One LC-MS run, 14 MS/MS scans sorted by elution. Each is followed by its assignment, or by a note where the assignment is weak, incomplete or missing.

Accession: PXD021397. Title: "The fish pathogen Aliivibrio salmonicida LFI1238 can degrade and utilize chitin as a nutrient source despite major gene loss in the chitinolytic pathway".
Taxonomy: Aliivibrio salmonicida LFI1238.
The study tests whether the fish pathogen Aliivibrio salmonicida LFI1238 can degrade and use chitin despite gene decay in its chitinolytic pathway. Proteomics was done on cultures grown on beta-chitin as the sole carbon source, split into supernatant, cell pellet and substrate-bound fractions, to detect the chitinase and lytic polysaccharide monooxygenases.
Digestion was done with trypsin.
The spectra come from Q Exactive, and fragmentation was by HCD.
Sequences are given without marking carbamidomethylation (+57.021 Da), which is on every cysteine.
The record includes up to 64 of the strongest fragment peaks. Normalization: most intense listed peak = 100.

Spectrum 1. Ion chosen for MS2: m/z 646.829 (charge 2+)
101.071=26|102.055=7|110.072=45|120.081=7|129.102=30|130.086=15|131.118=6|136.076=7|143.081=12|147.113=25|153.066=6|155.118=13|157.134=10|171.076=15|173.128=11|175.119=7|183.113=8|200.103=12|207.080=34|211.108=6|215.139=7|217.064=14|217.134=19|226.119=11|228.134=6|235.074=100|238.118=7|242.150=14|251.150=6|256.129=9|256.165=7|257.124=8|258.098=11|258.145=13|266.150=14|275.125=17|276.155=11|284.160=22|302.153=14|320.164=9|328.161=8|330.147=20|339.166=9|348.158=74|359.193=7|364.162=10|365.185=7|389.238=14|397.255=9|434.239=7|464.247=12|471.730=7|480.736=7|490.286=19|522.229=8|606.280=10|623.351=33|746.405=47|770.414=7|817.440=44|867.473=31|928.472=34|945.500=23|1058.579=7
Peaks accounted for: {"imm(Q)": 101.07, "imm(E)": 102.06, "y1-H2O": 129.10, "y1-NH3": 130.09, "y1": 147.11, "b2-CH4SO": 171.08, "internal-QA": 200.10, "a2": 207.08, "internal-TL": 215.14, "b2-H2O": 217.06, "b2": 235.07, "internal-IQ": 242.15, "internal-QAG": 257.12, "y2-H2O": 258.15, "y2": 276.16, "b3-CH4SO": 284.16, "a3": 320.16, "internal-QAGA": 328.16, "b3-H2O": 330.15, "b3": 348.16, "y3": 389.24, "y9-H2O^2": 464.25, "y4": 490.29, "y7": 746.41, "y8": 817.44, "y9-NH3": 928.47, "y9": 945.50, "y10": 1058.58}
ID: M[Oxidation]SIQAGAQTLEK, 99%
Elemental formula: C53H93N15O20S; Precursor neutral mass: 1291.643 Da

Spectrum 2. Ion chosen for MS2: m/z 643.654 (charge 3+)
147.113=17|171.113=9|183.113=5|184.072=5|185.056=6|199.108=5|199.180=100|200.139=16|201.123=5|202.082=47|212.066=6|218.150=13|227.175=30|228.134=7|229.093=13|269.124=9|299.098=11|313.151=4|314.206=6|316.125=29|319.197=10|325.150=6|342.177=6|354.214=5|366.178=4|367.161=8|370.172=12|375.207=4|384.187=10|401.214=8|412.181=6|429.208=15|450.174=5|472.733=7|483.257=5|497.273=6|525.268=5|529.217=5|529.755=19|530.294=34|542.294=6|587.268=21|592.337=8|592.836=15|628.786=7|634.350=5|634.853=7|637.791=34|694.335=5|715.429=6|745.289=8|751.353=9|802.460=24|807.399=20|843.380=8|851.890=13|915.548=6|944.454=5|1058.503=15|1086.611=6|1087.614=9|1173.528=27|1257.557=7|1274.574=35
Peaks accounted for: {"b4-NH3": 325.15, "b4": 342.18, "a5": 401.21, "b5-NH3": 412.18, "b5": 429.21, "b6-NH3": 525.27, "b6": 542.29, "y10-H2O^2": 628.79, "y10^2": 637.79, "y5": 694.34, "y10-NH3": 1257.56, "y10": 1274.57}
ID: GNAVSLIEAHDQKMMER, 85%; or none of these, 15%
Elemental formula: C79H133N25O27S2; Precursor neutral mass: 1927.940 Da
Likely interfering peptide: TPGNISAIRPMK (2+, m/z 642.86): y1 147.11, b2 199.11, b4 370.17, y3 375.21, b5 483.26, y6 715.43, y7 802.46, y8 915.55, y10 1086.61

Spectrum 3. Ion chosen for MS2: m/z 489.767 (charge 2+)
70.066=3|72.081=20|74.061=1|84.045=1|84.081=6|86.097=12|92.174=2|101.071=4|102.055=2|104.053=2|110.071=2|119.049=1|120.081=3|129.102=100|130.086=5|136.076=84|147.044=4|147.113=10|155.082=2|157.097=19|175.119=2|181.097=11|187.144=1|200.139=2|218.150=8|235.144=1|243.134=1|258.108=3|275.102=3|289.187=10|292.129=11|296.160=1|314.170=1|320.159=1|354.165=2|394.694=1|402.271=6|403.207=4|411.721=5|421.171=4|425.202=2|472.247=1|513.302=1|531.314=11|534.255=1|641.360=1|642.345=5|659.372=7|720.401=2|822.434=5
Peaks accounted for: {"imm(V)": 72.08, "imm(E-H2O)": 84.05, "imm(K-NH3)": 84.08, "imm(L/I)": 86.10, "imm(Q)": 101.07, "imm(E)": 102.06, "a2": 129.10, "y1-NH3": 130.09, "imm(Y)": 136.08, "y1": 147.11, "b2": 157.10, "y2-H2O": 200.14, "y2": 218.15, "internal-EI": 243.13, "internal-QE": 258.11, "y3": 289.19, "internal-YQ": 292.13, "internal-EIA-H2O": 296.16, "internal-EIA": 314.17, "b3": 320.16, "y4": 402.27, "y7-NH3^2": 403.21, "y7^2": 411.72, "internal-YQE": 421.17, "y5-H2O": 513.30, "y5": 531.31, "internal-YQEI": 534.26, "y6-H2O": 641.36, "y6-NH3": 642.35, "y6": 659.37, "y7": 822.43}
ID: GVYQEIAAK, 99%
Elemental formula: C44H71N11O14; Precursor neutral mass: 977.519 Da

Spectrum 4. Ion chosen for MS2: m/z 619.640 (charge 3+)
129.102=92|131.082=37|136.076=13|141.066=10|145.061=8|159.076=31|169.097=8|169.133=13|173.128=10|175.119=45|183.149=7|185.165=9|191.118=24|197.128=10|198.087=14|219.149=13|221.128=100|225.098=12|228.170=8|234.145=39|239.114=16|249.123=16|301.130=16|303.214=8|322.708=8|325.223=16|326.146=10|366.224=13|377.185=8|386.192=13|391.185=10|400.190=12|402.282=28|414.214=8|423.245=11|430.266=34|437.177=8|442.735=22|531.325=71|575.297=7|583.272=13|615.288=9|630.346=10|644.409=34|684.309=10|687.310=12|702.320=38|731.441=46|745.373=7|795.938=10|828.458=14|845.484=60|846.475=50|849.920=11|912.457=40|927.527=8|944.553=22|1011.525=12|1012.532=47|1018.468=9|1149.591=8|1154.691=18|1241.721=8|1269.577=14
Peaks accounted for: {"a2": 131.08, "imm(Y)": 136.08, "b2-H2O": 141.07, "b2": 159.08, "b3-H2O": 198.09, "y2": 234.15, "internal-PVK": 325.22, "y8-NH3^2": 414.21, "y4": 430.27, "y11^2": 575.30, "internal-PAVDAE": 583.27, "y6": 630.35, "y7": 745.37, "y16^2": 849.92, "y10": 1012.53, "y11": 1149.59}
ID: ASGSELYHPAVDAEPVKS, 90%
Elemental formula: C81H125N21O29; Precursor neutral mass: 1855.898 Da
Likely interfering peptide: TFQTHSPIVNSIEVKR (3+, m/z 619.34): y1 175.12, b2 249.12, y2 303.21, b3 377.19, y3 402.28, y4 531.33, b5 615.29, y5 644.41, b6 702.32, y6 731.44, y7 845.48, b8 912.46, y8 944.55, b9 1011.53, y10 1154.69, y11 1241.72

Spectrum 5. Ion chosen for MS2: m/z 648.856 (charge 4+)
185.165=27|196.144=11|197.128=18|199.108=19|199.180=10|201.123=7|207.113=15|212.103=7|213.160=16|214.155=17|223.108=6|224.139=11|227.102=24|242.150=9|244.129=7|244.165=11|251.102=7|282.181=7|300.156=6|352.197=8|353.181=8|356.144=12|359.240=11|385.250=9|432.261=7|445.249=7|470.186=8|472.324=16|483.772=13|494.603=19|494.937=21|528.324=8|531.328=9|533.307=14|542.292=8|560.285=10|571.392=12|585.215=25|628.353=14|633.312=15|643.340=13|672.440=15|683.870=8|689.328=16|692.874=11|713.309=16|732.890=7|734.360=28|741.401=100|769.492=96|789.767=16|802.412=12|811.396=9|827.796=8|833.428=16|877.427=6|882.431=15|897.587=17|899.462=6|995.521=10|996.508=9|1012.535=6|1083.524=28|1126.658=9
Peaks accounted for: {"internal-LV-CO": 185.17, "internal-VP": 197.13, "internal-PT": 199.11, "internal-TV": 201.12, "internal-LV": 213.16, "a2": 214.16, "b2-H2O": 224.14, "internal-PE": 227.10, "b2": 242.15, "internal-KD": 244.13, "internal-DAL": 300.16, "b3-H2O": 352.20, "b3-NH3": 353.18, "internal-PEE": 356.14, "y3": 359.24, "y7^2": 385.25, "internal-PEEN": 470.19, "y4": 472.32, "y13^3": 494.60, "y13^3 M+1": 494.94, "y5": 571.39, "internal-PEEND": 585.22, "y11^2": 628.35, "y6": 672.44, "y12-H2O^2": 683.87, "y12^2": 692.87, "internal-PEENDK": 713.31, "y13-NH3^2": 732.89, "y13^2": 741.40, "y7": 769.49, "b8-NH3": 811.40, "b9-NH3": 882.43, "y8": 897.59, "b9": 899.46, "b10-NH3": 995.52, "b10": 1012.54, "y10": 1126.66}
ID: QLQTGGKDALVPEENDKPTVIALR, 99%
Elemental formula: C112H190N32O38; Precursor neutral mass: 2591.395 Da

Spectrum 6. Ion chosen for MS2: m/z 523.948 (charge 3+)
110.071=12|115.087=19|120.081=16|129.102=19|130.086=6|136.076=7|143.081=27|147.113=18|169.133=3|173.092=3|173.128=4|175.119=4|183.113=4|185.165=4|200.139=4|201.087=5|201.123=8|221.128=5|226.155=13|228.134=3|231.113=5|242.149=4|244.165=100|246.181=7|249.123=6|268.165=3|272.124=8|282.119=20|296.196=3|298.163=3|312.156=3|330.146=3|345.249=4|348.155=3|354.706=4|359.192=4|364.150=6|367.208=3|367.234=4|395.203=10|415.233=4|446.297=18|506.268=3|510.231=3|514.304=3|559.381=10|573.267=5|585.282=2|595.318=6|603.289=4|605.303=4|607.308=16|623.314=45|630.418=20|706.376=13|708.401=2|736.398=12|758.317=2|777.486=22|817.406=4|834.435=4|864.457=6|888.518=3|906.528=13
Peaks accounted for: {"imm(H)": 110.07, "imm(F)": 120.08, "y1-H2O": 129.10, "y1-NH3": 130.09, "y1": 147.11, "internal-VT-CO": 173.13, "internal-VT-H2O": 183.11, "internal-QV-CO": 200.14, "internal-VT": 201.12, "internal-TF-CO": 221.13, "y2-H2O": 226.16, "internal-QV": 228.13, "internal-TF-H2O": 231.11, "internal-IQ": 242.15, "y2": 244.17, "internal-TF": 249.12, "b3": 282.12, "y3": 359.19, "internal-TFD": 364.15, "a4": 367.21, "b4": 395.20, "a6": 595.32, "b6-H2O": 605.30, "y5": 607.31, "b6": 623.31, "y6": 706.38, "a7": 708.40, "b7": 736.40, "y7-NH3": 817.41, "y7": 834.44, "b8": 864.46}
ID: SGHIEVIQVTFDPK, 99%
Elemental formula: C71H112N18O22; Precursor neutral mass: 1568.822 Da
Likely interfering peptide: AAEFAITVVK (2+, m/z 524.81): b2 143.08, y2 246.18, b3 272.12, y3 345.25, y4 446.30, y5 559.38, y6 630.42, y7 777.49, y8 906.53

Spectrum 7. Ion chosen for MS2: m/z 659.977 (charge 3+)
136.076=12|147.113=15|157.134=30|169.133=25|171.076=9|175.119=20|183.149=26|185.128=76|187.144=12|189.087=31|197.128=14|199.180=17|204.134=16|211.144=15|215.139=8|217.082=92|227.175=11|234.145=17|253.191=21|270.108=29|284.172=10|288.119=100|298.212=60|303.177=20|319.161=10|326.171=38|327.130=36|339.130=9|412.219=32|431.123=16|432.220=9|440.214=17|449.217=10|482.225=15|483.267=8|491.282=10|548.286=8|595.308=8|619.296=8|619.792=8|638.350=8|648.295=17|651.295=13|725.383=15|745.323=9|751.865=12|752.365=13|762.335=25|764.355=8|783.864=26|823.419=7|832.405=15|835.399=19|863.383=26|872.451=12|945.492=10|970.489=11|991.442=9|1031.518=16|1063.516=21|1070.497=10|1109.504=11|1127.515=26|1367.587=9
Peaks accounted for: {"y1": 175.12, "a2": 189.09, "b2": 217.08, "b3-H2O": 270.11, "b3": 288.12, "y2": 303.18, "internal-PLD": 326.17, "y3": 432.22, "y5": 648.30, "y6": 762.34, "y7": 863.38, "y8": 991.44, "y11": 1367.59}
ID: SEALPLDFNQTNSEEQR, 99%
Elemental formula: C82H128N24O33; Precursor neutral mass: 1976.909 Da
Likely interfering peptide: KLMVECAIPVATDVACAK (3+, m/z 659.34): y1 147.11, y4 449.22, y5 548.29, b7 832.41, y8 835.40, b8 945.49, y10 1031.52

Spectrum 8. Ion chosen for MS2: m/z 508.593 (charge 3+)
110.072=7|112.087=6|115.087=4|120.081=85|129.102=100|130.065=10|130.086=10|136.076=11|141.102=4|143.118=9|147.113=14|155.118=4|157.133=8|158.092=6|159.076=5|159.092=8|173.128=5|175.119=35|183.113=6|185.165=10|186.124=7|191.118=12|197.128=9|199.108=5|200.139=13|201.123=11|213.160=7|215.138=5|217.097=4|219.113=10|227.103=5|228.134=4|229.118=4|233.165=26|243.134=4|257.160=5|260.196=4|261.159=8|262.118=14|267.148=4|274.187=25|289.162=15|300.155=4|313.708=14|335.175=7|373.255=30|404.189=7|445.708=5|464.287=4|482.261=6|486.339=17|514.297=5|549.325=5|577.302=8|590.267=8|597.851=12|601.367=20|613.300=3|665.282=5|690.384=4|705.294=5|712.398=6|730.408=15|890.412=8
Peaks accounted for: {"imm(R-NH3)": 112.09, "imm(F)": 120.08, "y1-NH3": 158.09, "imm(W)": 159.09, "y1": 175.12, "a2": 233.17, "b2": 261.16, "y3": 289.16}
ID: LFFNIGKDWNGGR, 75%; or none of these, 25%
Precursor neutral mass: 1522.757 Da

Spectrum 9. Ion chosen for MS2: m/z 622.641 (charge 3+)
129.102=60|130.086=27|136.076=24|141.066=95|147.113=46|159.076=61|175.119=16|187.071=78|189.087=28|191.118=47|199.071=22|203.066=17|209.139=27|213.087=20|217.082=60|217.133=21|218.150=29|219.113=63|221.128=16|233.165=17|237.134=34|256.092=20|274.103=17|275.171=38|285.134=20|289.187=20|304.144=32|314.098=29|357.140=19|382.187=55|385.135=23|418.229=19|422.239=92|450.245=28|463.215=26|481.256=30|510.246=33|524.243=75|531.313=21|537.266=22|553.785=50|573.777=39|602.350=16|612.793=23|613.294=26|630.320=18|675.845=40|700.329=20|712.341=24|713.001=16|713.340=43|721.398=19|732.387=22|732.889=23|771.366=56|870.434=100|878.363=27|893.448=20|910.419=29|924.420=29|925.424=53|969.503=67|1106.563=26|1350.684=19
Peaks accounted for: {"y1-H2O": 129.10, "y1-NH3": 130.09, "imm(Y)": 136.08, "y1": 147.11, "a2": 159.08, "b2": 187.07, "internal-SE-CO": 189.09, "internal-SE-H2O": 199.07, "internal-DS": 203.07, "internal-HV-CO": 209.14, "internal-SE": 217.08, "y2": 218.15, "internal-HV": 237.13, "b3-H2O": 256.09, "b3": 274.10, "y3": 275.17, "internal-FH": 285.13, "internal-PFH": 382.19, "b4-H2O": 385.14, "y4": 422.24, "internal-PFHV": 481.26, "y5": 537.27, "y10^2": 553.79, "y12^2": 675.85, "y6": 700.33, "y13^2": 732.39, "y13^2 M+1": 732.89, "y7": 771.37, "y8": 870.43, "y9": 969.50, "y10": 1106.56, "y12": 1350.68}
ID: ADSELPFHVVAYDFGAK, 99%
Elemental formula: C87H124N20O26; Precursor neutral mass: 1864.901 Da

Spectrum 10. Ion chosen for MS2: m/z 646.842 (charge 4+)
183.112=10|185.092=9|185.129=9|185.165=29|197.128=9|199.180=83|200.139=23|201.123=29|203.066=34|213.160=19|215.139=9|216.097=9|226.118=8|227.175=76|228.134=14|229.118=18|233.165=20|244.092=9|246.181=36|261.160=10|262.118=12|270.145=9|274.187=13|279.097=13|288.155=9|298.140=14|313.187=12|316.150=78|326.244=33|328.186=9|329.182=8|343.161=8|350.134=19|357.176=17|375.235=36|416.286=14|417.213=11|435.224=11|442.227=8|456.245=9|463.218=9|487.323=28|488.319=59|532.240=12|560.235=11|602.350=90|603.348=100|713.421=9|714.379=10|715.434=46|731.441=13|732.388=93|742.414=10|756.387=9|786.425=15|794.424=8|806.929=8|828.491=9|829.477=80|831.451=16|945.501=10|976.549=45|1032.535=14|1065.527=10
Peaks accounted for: {"a2": 199.18, "b2": 227.18, "y2": 274.19, "internal-LDS-H2O": 298.14, "internal-PSK": 313.19, "internal-LDS": 316.15, "b3": 326.24, "internal-VLD": 328.19, "internal-NVE": 343.16, "y3": 375.24, "internal-PSKE": 442.23, "y4": 488.32, "y5": 603.35, "y6-H2O": 714.38, "y6": 732.39, "y7": 831.45, "y8": 945.50, "y9": 1032.54}
ID: LIVLDSQNDPSKELSNVEDLTVR, 90%
Elemental formula: C110H186N30O41; Precursor neutral mass: 2583.339 Da

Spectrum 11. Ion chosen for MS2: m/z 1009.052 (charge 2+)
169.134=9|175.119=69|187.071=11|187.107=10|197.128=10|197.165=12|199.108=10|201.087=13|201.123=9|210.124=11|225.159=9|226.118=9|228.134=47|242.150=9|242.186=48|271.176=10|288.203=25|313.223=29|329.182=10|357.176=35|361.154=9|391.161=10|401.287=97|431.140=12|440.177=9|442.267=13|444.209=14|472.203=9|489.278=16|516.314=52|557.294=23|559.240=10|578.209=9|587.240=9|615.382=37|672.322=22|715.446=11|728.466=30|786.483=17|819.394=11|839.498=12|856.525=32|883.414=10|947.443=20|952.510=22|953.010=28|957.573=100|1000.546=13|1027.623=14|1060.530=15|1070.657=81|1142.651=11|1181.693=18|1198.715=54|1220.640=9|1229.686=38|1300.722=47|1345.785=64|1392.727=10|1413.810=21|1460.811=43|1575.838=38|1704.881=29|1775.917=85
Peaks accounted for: {"y1": 175.12, "internal-AE": 201.09, "b2-NH3": 225.16, "internal-QL": 242.15, "b2": 242.19, "y2-NH3": 271.18, "y2": 288.20, "b3": 313.22, "internal-KAE": 329.18, "internal-DFQ": 391.16, "y3": 401.29, "internal-AEDD": 431.14, "b4": 442.27, "internal-KAED": 444.21, "y4": 516.31, "b5": 557.29, "y5": 615.38, "b6": 672.32, "y6": 728.47, "b7": 819.39, "y7-NH3": 839.50, "y7": 856.53, "b8": 947.44, "y16^2": 952.51, "y16^2 M+1": 953.01, "y8": 957.57, "prec-NH3^2": 1000.55, "b9": 1060.53, "y9": 1070.66, "y10-NH3": 1181.69, "y10": 1198.72, "y11": 1345.79, "y12": 1460.81, "y13": 1575.84, "y14": 1704.88, "y15": 1775.92}
ID: IKAEDDFQLTQLVDILR, 99%
Elemental formula: C90H149N23O29; Precursor neutral mass: 2016.089 Da
Likely interfering peptide: GVGENFLASDQLALLNVTR (2+, m/z 1009.04): y4 489.28, y6 715.45, y7 786.48, y9 1027.62, y10 1142.65, y11 1229.69, y12 1300.72, y13 1413.81

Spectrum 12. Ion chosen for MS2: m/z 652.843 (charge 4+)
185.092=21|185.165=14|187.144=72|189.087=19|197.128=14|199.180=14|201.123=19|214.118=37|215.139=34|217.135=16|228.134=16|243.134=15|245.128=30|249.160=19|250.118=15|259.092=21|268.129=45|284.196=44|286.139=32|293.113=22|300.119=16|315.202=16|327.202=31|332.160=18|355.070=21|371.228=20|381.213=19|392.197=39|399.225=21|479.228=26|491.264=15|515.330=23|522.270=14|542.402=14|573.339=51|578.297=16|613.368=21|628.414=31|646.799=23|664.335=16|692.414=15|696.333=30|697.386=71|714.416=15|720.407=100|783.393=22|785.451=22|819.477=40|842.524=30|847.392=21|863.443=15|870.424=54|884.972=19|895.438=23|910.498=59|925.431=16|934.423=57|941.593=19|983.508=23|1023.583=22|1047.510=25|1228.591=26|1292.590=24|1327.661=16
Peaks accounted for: {"internal-PST-H2O": 268.13, "internal-PST": 286.14, "internal-IVN": 327.20, "internal-SPF": 332.16, "internal-PFF": 392.20, "internal-PSTI": 399.23, "internal-SPFF": 479.23, "internal-PFFV": 491.26, "y4": 522.27, "b5": 573.34, "y11^2": 646.80, "y12-CH4SO^2": 664.34, "a6": 692.41, "y12^2": 696.33, "b6": 720.41, "y7-CH4SO": 783.39, "b7": 819.48, "y7": 847.39, "y16-CH4SO^2": 863.44, "y8-CH4SO": 870.42, "y16^2": 895.44, "y8": 934.42, "y9-CH4SO": 983.51, "y9": 1047.51, "y11-CH4SO": 1228.59, "y11": 1292.59, "y12-CH4SO": 1327.66}
ID: KISPFFVPSTIVNMISGHMSIM[Oxidation]R, 80%; or KISPFFVPSTIVNMISGHM[Oxidation]SIMR, 5%
Precursor neutral mass: 2607.343 Da

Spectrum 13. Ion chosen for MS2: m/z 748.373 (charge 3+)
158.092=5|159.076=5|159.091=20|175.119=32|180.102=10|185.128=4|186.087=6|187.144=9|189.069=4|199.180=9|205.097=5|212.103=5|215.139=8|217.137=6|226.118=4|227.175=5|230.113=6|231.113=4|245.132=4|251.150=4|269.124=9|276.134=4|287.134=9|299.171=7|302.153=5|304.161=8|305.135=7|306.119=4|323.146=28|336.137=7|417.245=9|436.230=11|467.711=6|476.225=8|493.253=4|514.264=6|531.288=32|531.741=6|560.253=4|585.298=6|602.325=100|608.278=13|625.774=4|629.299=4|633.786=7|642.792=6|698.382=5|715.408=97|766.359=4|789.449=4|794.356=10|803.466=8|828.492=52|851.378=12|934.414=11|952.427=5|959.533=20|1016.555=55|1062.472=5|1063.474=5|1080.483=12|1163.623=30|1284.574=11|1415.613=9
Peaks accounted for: {"a2": 158.09, "internal-GT": 159.08, "imm(W)": 159.09, "y1": 175.12, "internal-IA": 185.13, "b2": 186.09, "internal-GM": 189.07, "internal-LI-CO": 199.18, "internal-FG": 205.10, "internal-TQ-H2O": 212.10, "internal-ML-CO": 217.14, "internal-LI": 227.18, "internal-TQ": 230.11, "internal-ML": 245.13, "internal-HI": 251.15, "internal-QF": 276.13, "y2-NH3": 287.13, "internal-IAN": 299.17, "internal-GML": 302.15, "y2": 304.16, "b3-H2O": 305.14, "b3-NH3": 306.12, "b3": 323.15, "internal-FGM": 336.14, "y3": 417.25, "b4": 436.23, "b9-H2O^2": 467.71, "b5-NH3": 476.23, "b5": 493.25, "y4-NH3": 514.26, "y4": 531.29, "b10-H2O^2": 531.74, "y5-NH3": 585.30, "y5": 602.33, "b6": 608.28, "b12-H2O^2": 633.79, "b12^2": 642.79, "y6-NH3": 698.38, "y6": 715.41, "a7": 766.36, "b7": 794.36, "y7": 828.49, "b8": 851.38, "b9-H2O": 934.41, "b9": 952.43, "y8": 959.53, "y9": 1016.56, "b10-H2O": 1062.47, "b10-H2O M+1": 1063.47, "b10": 1080.48, "y10": 1163.62, "b12": 1284.57, "b13": 1415.61}
ID: ANHIGDWGTQFGMLIANLER, 99%
Elemental formula: C99H151N29O29S; Precursor neutral mass: 2242.097 Da

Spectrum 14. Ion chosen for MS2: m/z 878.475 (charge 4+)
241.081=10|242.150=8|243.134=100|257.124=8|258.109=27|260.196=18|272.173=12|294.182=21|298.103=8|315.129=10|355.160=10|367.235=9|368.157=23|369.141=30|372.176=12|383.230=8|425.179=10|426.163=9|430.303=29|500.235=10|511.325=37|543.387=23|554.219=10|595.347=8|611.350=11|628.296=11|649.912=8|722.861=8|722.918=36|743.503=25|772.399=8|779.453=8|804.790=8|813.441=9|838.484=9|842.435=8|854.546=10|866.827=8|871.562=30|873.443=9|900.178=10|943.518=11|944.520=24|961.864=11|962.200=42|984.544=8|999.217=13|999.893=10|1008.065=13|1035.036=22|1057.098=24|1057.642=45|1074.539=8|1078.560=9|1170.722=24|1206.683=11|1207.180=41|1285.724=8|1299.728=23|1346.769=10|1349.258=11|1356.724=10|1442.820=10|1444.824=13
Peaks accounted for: {"b2": 243.13, "internal-QQ": 257.12, "internal-EQ": 258.11, "y2": 260.20, "internal-QGE": 315.13, "b3": 372.18, "y4": 430.30, "b4": 500.24, "y5": 543.39, "b5": 628.30, "y11^2": 649.91, "y7": 743.50, "y20^3": 804.79, "y22^3": 866.83, "y8": 871.56, "y16^2": 943.52, "y25^3": 961.86, "y18^2": 1057.10, "y9": 1057.64, "y10": 1170.72, "y20^2": 1206.68, "y22^2": 1299.73, "y23^2": 1349.26}
ID: IEEQQGEVSVWLVKDEDLDKLWQTVLGLIK, 99%
Elemental formula: C160H256N38O50; Precursor neutral mass: 3509.871 Da